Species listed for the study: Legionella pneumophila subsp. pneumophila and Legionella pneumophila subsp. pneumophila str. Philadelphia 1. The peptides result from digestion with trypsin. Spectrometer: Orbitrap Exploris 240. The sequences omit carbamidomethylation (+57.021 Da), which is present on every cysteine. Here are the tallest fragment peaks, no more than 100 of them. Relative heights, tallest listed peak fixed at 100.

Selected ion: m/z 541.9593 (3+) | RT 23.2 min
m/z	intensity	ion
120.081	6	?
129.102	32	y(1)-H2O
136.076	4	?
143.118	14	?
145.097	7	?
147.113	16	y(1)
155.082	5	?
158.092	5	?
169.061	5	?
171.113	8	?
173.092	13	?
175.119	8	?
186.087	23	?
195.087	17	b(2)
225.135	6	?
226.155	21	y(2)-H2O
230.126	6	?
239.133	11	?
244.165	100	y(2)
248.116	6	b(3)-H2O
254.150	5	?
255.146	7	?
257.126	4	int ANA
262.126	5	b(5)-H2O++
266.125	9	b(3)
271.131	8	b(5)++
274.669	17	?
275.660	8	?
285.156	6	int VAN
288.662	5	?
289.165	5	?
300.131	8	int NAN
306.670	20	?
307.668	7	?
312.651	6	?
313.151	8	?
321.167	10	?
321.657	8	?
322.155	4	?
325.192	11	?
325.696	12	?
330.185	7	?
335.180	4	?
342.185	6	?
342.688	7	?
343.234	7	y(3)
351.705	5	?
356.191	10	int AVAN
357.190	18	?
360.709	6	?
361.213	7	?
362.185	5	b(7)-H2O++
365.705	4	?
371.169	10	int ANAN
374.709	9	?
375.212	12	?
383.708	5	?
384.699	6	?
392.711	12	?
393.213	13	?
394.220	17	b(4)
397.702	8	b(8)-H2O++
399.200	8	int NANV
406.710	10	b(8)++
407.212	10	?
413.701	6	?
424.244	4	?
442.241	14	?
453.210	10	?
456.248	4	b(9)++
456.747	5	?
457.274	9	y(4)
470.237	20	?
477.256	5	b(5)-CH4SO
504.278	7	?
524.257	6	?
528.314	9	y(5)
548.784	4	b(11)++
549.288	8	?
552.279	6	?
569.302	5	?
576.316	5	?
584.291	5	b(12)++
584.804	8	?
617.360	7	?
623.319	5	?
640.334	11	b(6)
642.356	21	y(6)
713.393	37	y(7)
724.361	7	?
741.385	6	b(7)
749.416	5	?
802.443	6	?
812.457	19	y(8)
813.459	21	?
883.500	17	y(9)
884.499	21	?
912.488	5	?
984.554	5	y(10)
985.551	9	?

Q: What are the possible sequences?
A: HGAKM(ox)VTAVANANVPK, firm

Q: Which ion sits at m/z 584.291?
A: Identity of m/z 584.291: b(12)++ - the first 12 residues (HGAKMVTAVANA), charge 2+.

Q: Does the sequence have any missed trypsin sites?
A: Number missed: 1, directly after K4.

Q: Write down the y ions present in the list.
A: y1, y2, y3, y4, y5, y6, y7, y8, y9 and y10.

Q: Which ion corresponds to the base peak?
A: Ion: y(2). m/z: 244.165. Corresponds to the last 2 residues (PK), charge 1+.